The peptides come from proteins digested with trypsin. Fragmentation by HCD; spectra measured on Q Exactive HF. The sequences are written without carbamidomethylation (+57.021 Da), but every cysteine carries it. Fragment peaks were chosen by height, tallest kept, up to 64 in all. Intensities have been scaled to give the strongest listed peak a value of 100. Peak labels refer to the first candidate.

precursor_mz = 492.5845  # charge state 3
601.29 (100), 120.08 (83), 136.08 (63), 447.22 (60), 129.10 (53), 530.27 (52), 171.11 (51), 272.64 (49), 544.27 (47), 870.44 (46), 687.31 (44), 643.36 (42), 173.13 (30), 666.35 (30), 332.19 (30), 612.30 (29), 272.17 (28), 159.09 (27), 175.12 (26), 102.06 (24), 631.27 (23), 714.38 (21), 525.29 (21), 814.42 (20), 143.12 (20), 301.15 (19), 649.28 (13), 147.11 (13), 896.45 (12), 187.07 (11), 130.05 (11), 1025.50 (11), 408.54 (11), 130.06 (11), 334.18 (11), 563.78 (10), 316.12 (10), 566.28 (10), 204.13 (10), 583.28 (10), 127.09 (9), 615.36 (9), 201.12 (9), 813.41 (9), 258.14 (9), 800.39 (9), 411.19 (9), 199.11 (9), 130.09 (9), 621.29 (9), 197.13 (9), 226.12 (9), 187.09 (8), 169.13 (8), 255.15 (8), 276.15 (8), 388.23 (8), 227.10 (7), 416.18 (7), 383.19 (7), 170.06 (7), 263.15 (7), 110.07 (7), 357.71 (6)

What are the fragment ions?
147.11 -> y1 +K; 204.13 -> y2 +G; 332.19 -> y4 +GA; 447.22 -> y5 +N(deam); 544.27 -> y6 +P; 272.64 -> y6++; 601.29 -> y7 +G; 301.15 -> y7++; 714.38 -> y8 +I; 187.07 -> b2 +EG; 316.12 -> b3 +E; 649.28 -> b6 +IYG; 129.10 -> y1-H2O; 130.09 -> y1-NH3; 258.14 -> y3-NH3; 411.19 -> b4-H2O; 631.27 -> b6-H2O; 102.06 -> a1; 621.29 -> a6; 334.18 -> int IYG; 383.19 -> int IGPN(deam); 136.08 -> Imm-Y

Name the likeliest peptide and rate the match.
#1 EGEIYGLIGPN(deam)GAGK | high, 98%

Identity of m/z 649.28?
The ion observed at m/z 649.28 is b6. It represents the first 6 residues (EGEIYG), charge 1+.

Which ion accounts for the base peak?
m/z 601.29 is due to y7, that is, the last 7 residues (GPNGAGK), charge 1+.

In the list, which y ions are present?
y1, y2, y4, y5, y6, y7 and y8.